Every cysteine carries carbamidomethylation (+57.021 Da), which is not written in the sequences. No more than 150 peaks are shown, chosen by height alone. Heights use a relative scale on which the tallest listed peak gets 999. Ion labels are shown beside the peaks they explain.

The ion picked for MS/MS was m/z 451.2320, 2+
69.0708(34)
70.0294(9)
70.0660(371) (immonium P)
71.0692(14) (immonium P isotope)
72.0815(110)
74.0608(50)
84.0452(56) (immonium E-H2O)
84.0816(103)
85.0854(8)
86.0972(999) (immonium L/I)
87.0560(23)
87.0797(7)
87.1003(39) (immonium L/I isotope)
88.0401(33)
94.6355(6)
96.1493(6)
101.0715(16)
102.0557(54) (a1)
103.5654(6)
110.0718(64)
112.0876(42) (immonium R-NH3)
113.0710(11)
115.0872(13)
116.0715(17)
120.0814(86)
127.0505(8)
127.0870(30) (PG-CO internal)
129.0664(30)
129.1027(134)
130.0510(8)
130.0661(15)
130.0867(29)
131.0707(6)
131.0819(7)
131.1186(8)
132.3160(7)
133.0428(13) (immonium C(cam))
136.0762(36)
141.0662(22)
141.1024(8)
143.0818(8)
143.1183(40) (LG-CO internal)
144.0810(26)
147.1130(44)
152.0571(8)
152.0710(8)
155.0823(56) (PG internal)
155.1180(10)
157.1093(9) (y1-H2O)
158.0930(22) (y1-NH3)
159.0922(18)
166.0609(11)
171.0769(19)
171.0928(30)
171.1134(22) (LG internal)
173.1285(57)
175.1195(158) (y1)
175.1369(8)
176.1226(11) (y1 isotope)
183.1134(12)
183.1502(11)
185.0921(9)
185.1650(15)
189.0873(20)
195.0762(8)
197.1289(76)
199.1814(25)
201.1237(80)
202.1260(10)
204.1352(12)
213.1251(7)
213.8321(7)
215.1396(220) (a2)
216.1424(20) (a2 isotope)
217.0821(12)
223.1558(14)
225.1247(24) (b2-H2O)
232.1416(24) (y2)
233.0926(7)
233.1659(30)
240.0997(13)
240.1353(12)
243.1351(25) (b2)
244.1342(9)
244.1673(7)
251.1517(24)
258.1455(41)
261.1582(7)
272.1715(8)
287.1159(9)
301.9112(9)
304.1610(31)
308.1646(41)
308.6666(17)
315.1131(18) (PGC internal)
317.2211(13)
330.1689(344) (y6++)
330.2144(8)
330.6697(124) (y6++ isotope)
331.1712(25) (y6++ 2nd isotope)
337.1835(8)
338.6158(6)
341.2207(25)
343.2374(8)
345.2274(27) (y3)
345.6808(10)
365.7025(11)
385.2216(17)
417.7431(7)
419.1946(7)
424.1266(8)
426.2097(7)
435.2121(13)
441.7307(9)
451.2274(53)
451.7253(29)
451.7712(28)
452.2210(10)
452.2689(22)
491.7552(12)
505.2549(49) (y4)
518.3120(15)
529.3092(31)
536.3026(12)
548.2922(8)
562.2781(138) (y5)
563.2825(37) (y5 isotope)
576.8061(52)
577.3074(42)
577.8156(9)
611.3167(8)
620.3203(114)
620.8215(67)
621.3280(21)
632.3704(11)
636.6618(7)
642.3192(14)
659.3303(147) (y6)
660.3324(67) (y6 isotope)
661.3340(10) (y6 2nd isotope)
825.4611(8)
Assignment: ELPGCLGR, confident
Elemental formula: C37H64N12O12S | Mass error: +0.8 ppm | Explained intensity: 57% | Cleavages seen: 6 of 7 | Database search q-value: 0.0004 | From protein: N-acylglucosamine 2-epimerase (RENBP, P51606) | Position in protein: 245-252 | Residues the ladder does not order: E1-L2

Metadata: The sample material stems from Homo sapiens. Recorded for this sample: treatment: vehicle (DMSO); time: 7 h; method: label-free. Digestion was done with trypsin. Tandem mass spectra were obtained by HCD.